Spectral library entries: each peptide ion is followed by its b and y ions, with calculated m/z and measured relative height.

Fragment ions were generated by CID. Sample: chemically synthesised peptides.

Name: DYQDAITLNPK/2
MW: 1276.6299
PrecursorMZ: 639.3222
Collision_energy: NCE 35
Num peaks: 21
244.166 27 y(2)
279.098 6 b(2)
343.216 1 y(6)++
358.208 93 y(3)
378.734 1 y(7)++
407.156 9 b(3)
471.293 20 y(4)
500.277 38 y(9)++
522.183 10 b(4)
572.340 100 y(5)
581.809 5 y(10)++
593.220 37 b(5)
685.424 47 y(6)
706.304 70 b(6)
756.461 16 y(7)
807.352 19 b(7)
871.488 40 y(8)
920.436 66 b(8)
999.547 16 y(9)
1034.479 41 b(9)
1131.532 1 b(10)

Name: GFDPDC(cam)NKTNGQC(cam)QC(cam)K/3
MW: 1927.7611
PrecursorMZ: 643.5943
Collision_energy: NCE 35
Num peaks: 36
205.097 5 b(2)
218.105 1 y(3)++
298.120 1 y(4)++
307.143 1 y(2)
320.124 11 b(3)
362.149 1 y(5)++
390.660 1 y(6)++
417.177 1 b(4)
435.202 1 y(3)
447.681 1 y(7)++
467.690 1 b(8)++
498.205 1 y(8)++
518.214 2 b(9)++
532.204 2 b(5)
562.253 1 y(9)++
595.233 5 y(4)
603.746 2 b(11)++
619.274 4 y(10)++
667.775 1 b(12)++
692.234 1 b(6)
699.290 5 y(11)++
723.291 1 y(5)
756.803 4 y(12)++
780.313 3 y(6)
805.329 100 y(13)++
806.277 8 b(7)
811.820 3 b(14)++
862.843 58 y(14)++
891.835 2 b(15)++
894.356 2 y(7)
934.372 1 b(8)
936.377 1 y(15)++
995.403 1 y(8)
1035.420 1 b(9)
1123.498 1 y(9)
1149.463 1 b(10)

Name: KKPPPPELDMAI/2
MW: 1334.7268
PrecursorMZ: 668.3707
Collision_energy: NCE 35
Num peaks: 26
203.139 2 y(2)
257.197 4 b(2)
323.208 1 b(6)++
334.180 4 y(3)
354.250 3 b(3)
444.271 1 b(8)++
449.206 1 y(4)
451.303 2 b(4)
501.785 9 b(9)++
548.355 3 b(5)
562.291 7 y(5)
567.305 22 b(10)++
602.823 100 b(11)++
604.323 6 y(11)++
645.408 10 b(6)
691.333 1 y(6)
774.451 7 b(7)
788.386 5 y(7)
885.439 8 y(8)
887.535 6 b(8)
982.491 7 y(9)
1002.562 18 b(9)
1079.544 45 y(10)
1133.602 5 b(10)
1204.639 2 b(11)
1207.639 7 y(11)